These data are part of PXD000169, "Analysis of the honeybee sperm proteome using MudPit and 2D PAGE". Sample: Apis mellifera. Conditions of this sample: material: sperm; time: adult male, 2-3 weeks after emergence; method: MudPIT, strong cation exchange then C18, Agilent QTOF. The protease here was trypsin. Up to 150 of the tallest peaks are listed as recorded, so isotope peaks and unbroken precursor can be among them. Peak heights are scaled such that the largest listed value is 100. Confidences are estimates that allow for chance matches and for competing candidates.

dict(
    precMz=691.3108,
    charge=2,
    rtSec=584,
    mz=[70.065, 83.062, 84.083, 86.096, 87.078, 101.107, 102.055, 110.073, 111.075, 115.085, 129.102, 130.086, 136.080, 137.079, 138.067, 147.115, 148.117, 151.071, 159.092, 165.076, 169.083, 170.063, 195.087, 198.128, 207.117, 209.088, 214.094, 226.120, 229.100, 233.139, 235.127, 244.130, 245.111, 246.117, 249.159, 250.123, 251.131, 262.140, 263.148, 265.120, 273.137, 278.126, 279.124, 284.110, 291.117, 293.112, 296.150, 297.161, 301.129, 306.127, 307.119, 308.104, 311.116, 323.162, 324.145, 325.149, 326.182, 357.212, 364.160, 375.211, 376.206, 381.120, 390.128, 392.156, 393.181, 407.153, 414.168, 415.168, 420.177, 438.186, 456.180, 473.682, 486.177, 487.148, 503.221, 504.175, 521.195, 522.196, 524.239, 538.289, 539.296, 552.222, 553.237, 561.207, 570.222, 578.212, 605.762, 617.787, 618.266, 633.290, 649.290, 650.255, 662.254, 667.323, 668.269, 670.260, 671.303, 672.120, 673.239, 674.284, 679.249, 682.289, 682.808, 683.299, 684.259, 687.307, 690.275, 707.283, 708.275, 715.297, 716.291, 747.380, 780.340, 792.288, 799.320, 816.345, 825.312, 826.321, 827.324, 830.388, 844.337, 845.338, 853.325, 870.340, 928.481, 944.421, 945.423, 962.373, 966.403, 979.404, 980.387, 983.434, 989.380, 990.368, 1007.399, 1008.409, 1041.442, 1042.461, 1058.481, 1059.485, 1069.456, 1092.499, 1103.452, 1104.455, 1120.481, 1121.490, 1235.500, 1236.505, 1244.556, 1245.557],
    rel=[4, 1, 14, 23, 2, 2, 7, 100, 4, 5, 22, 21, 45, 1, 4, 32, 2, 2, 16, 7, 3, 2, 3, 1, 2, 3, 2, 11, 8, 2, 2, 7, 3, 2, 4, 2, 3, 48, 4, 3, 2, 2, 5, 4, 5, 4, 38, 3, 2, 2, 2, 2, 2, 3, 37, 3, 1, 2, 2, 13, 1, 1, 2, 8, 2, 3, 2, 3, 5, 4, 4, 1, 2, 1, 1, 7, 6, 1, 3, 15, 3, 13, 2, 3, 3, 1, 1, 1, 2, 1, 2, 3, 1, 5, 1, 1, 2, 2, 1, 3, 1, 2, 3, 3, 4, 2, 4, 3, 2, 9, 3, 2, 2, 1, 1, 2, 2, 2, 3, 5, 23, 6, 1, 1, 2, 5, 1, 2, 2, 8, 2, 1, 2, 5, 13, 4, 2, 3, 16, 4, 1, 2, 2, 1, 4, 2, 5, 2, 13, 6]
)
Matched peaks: 147.12 is y1 | 262.14 is y2 | 375.21 is y3 | 538.29 is y4 | 667.32 is y5 | 830.39 is y6 | 944.42 is y7 | 1058.48 is y8 | 1244.56 is y9 | 324.15 is b2 | 438.19 is b3 | 552.22 is b4 | 715.30 is b5 | 844.34 is b6 | 1007.40 is b7 | 1120.48 is b8 | 1235.50 is b9 | 618.27 is b9^2+ | 129.10 is y1-H2O | 130.09 is y1-NH3 | 244.13 is y2-H2O | 245.11 is y2-NH3 | 357.21 is y3-H2O | 1041.44 is y8-NH3 | 306.13 is b2-H2O | 420.18 is b3-H2O | 826.32 is b6-H2O | 827.32 is b6-NH3 | 414.17 is b6-NH3^2+ | 989.38 is b7-H2O | 990.37 is b7-NH3 | 1103.45 is b8-NH3 | 296.15 is a2 | 524.24 is a4 | 687.31 is a5 | 816.35 is a6 | 979.40 is a7 | 1092.50 is a8 | 682.29 is precursor-H2O^2+ | 682.81 is precursor-NH3^2+ | 265.12 is internal-YE-CO | 273.14 is internal-WN-CO | 293.11 is internal-YE | 301.13 is internal-WN | 392.16 is internal-NNY | 407.15 is internal-NYE | 415.17 is internal-WNN | 456.18 is internal-YEY | 521.20 is internal-NNYE | 570.22 is internal-NYEY | 84.08 is immonium K-NH3 | 86.10 is immonium L/I | 101.11 is immonium K | 102.06 is immonium E | 110.07 is immonium H | 159.09 is immonium W | 111.08 is immonium H isotope | 148.12 is y1 isotope | 263.15 is y2 isotope | 325.15 is b2 isotope | 522.20 is internal-NNYE isotope | 539.30 is y4 isotope | 683.30 is precursor-NH3^2+ isotope | 716.29 is b5 isotope | 845.34 is b6 isotope | 945.42 is y7 isotope | 1008.41 is b7 isotope | 1059.49 is y8 isotope | 1104.46 is b8-NH3 isotope | 1121.49 is b8 isotope | 1236.51 is b9 isotope | 1245.56 is y9 isotope
Rank 1: HWNNYEYIDK
Certainty: 99%
Also possible: none
PTMs: none
Elemental formula: C64H84N16O19
Calculated monoisotopic mass: 1380.6099 Da
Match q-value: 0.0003
Organism: Apis mellifera
Order taken from the database: none